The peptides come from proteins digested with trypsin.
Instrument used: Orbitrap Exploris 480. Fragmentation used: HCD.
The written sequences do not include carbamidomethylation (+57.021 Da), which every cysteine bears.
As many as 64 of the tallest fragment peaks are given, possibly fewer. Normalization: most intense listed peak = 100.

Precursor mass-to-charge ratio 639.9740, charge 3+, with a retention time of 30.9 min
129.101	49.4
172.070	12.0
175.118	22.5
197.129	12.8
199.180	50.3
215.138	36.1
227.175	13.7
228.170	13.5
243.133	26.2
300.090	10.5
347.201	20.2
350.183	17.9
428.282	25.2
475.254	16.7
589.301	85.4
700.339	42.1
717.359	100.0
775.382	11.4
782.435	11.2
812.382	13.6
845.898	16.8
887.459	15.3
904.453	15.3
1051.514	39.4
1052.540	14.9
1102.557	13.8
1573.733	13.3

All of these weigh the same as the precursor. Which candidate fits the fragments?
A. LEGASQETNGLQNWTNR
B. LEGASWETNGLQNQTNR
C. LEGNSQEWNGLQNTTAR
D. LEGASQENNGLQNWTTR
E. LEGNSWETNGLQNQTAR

Answer E: LEGNSWETNGLQNQTAR.

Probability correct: 0.99
Identified fragments:
m/z 172.070: int. GN
m/z 175.118: y1
m/z 215.138: a2
m/z 243.133: b2
m/z 347.201: y3
m/z 350.183: y6-H2O 2+
m/z 475.254: y4
m/z 589.301: y5
m/z 700.339: y6-NH3
m/z 717.359: y6
m/z 887.459: y8
m/z 1102.557: y10